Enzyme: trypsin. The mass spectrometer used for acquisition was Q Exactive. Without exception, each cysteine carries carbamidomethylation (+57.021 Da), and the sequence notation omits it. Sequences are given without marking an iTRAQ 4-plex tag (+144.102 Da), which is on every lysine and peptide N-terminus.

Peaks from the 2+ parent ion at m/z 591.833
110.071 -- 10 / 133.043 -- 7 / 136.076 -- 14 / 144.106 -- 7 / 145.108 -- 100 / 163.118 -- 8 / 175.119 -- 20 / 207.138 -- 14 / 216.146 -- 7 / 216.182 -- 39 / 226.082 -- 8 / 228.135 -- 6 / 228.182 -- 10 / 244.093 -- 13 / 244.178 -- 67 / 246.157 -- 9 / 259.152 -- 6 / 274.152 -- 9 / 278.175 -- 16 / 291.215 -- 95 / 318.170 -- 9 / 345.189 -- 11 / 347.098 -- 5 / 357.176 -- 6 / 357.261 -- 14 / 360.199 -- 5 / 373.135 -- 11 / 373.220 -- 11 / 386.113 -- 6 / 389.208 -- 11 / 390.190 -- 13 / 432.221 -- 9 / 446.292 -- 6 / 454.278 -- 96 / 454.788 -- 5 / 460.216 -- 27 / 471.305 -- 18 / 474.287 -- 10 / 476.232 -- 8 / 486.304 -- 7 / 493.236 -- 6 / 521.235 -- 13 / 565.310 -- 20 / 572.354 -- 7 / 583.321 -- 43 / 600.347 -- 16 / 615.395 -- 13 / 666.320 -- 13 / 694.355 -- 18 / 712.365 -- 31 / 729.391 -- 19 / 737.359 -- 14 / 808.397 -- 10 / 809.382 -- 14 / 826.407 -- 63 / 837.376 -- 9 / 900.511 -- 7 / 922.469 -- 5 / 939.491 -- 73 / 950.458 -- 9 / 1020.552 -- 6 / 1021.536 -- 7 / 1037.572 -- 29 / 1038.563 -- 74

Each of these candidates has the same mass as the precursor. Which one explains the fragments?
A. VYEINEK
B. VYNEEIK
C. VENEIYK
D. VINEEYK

Which one? D, VINEEYK.

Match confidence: almost certain, 99%
Ion assignments:
cleaved tag: 145.11
y2: 454.28
y1: 291.22
y6: 939.49
b1: 244.18
y5: 826.41
y3: 583.32
a1: 216.18
y4: 712.37
y3-H2O: 565.31
b5: 729.39
y4-H2O: 694.36
b3: 471.31
b4: 600.35
b2: 357.26
Y immonium: 136.08
y5-NH3: 809.38
int. NE: 244.09
int. NEE: 373.14
y5-H2O: 808.40
int. NE-H2O: 226.08
a4: 572.35
int. IN: 228.14
int. INE: 357.18
y6-NH3: 922.47